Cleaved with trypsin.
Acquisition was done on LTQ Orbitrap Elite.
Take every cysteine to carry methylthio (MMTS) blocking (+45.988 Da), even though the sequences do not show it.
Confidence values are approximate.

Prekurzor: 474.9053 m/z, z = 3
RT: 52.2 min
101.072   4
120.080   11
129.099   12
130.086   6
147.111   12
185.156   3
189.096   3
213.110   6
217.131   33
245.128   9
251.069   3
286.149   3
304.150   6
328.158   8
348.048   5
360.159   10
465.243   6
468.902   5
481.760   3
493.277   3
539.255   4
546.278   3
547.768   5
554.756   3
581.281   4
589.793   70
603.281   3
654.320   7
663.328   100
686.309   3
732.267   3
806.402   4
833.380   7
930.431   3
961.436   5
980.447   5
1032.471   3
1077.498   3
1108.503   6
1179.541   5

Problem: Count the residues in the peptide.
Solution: 12 residues in total.

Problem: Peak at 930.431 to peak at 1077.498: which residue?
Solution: A difference of 147.067 is observed; it matches phenylalanine (F), residue mass 147.068.

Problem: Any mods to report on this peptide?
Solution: No modification to report.

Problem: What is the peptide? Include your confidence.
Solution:
#1 PFSERPSEFQAK, 99%

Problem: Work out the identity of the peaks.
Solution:
- 663.33: y11++
- 589.79: y10++
- 217.13: a2+
- 147.11: y1+
- 120.08: immonium F
- 245.13: b2+
- 654.32: y11-H2O++
- 130.09: y1-NH3+
- 468.90: precursor-H2O+++
- 806.40: y7+
- 539.26: b9++
- 101.07: immonium Q
- 581.28: y10-NH3++
- 603.28: b10++
- 546.28: y9++
- 1077.50: b9+
- 286.15: int ER
- 493.28: y4+
- 481.76: y8++
- 930.43: b8+

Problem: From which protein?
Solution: Apple domain-containing protein (HPBE_LOCUS4672, A0A183FE94), residues 924 to 935.

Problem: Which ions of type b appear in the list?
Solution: b2, b8, b9 and b10.